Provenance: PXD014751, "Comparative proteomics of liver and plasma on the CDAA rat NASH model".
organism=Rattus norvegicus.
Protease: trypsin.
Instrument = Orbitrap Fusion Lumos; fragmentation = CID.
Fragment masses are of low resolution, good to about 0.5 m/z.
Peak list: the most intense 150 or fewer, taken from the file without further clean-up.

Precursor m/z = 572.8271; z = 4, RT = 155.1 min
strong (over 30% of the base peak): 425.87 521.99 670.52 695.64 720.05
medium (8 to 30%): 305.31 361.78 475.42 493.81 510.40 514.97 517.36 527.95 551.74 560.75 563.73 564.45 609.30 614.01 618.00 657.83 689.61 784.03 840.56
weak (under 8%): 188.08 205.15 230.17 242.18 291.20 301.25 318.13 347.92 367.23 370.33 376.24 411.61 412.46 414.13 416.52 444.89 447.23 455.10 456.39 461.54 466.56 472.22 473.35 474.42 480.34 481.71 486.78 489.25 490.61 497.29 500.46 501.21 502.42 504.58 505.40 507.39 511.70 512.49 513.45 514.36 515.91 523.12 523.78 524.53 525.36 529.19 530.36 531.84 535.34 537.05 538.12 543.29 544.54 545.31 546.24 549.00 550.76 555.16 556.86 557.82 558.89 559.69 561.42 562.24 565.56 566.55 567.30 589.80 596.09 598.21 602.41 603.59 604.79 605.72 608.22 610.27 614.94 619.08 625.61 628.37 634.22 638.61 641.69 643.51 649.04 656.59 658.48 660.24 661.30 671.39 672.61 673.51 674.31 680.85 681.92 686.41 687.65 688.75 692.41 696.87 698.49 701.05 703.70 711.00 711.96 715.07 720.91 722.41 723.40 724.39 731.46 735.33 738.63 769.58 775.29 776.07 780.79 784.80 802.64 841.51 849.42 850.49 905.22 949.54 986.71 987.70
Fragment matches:
y1+: 205.15
y2+: 318.13
y7++: 527.95
y9++: 614.01
y10++: 670.52
y11++: 720.05
y12++: 784.03
y13++: 840.56
b1+: 367.23
b2+: 480.34
b3+: 609.30
b3++: 305.31
b4+: 722.41
b4++: 361.78
b5++: 425.87
b6++: 475.42
b9++: 618.00
b14+++: 657.83
b15+++: 695.64
b8-H2O++ or b8-NH3++: 551.74
b8++ or y13+++: 560.75
b3+ 13C: 610.27
b4+ 13C: 723.40
Putative peptide: (tmt)-HIEIQVLGDK(tmt)HGNALW (very high)
Formula: C99[13C]8H168N26[15N]2O27
Source protein: Propionyl-CoA carboxylase alpha chain, mitochondrial (Pcca, P14882)
Residues whose order the peaks leave open: G8-D9, K10-A14